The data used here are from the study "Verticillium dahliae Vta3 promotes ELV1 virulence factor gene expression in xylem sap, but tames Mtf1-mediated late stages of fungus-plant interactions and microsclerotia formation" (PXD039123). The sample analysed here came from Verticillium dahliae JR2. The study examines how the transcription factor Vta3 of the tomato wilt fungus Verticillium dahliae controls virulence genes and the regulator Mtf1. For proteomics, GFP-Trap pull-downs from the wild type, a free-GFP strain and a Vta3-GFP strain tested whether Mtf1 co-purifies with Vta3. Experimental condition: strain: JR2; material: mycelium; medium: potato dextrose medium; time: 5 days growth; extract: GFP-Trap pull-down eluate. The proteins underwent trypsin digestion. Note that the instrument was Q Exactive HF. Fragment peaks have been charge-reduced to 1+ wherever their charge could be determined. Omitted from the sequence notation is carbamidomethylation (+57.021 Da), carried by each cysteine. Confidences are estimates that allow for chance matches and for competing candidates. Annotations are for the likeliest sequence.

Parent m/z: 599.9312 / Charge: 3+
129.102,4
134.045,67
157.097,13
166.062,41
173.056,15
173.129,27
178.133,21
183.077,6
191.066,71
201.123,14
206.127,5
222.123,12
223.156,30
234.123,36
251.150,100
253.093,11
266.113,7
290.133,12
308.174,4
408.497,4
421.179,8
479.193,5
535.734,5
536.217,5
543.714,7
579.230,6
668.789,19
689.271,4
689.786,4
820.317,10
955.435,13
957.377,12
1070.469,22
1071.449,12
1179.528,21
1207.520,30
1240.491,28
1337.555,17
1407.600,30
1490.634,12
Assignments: internal VG-28 129.102, y1 134.045, internal VG 157.097, y2-18 173.056, internal TV-28 173.129, y2 191.066, internal TV 201.123, a2 223.156, b2 251.150, internal DH 253.093, y3 290.133, b3 308.174, b9(2+) 535.734, b11(2+) 668.789, b8 955.435, b9 1070.469, a10 1179.528, b10 1207.520, b12 1407.600, y13 1490.634
Peptide candidates: {"LHGNRFDDDHEATVGN[Deamidated]": "confident"}
Chemical formula: C74H108N24O29
Calculated monoisotopic mass: 1796.7714 Da
Matched intensity: 68%
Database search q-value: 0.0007
Stretches of unproven order: L1-H2, N4-D8